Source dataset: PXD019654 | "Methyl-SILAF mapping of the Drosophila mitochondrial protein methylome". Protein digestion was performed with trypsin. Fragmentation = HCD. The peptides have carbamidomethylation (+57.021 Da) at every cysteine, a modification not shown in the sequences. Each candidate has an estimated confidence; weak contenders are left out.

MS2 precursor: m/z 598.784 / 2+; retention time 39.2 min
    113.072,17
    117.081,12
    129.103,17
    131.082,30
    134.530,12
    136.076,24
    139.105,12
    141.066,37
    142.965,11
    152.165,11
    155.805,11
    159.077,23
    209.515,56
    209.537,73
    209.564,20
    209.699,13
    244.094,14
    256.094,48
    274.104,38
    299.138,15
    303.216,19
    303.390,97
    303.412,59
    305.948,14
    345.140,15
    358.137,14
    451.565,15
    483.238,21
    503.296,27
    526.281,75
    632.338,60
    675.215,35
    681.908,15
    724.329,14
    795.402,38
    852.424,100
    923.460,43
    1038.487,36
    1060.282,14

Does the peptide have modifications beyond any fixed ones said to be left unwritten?
No, none.

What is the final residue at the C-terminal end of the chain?
K (lysine).

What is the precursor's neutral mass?
By the relation M = (m/z − 1.00728) × 2, M is 1195.553 Da.

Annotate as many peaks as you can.
852.424: y7
632.338: y5
256.094: b3-H2O
923.460: y8
274.104: b3
795.402: y6
141.066: b2-H2O
1038.487: y9
131.082: a2
503.296: y4
136.076: imm. Y
159.077: b2
303.216: y2
129.103: y1-H2O
345.140: b4
244.094: int DAG

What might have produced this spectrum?
GTDAGYEAERK [99%]

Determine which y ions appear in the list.
y2, y4, y5, y6, y7, y8 and y9.

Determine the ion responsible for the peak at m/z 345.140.
The ion b4 accounts for m/z 345.140: the first 4 residues (GTDA), charge 1+.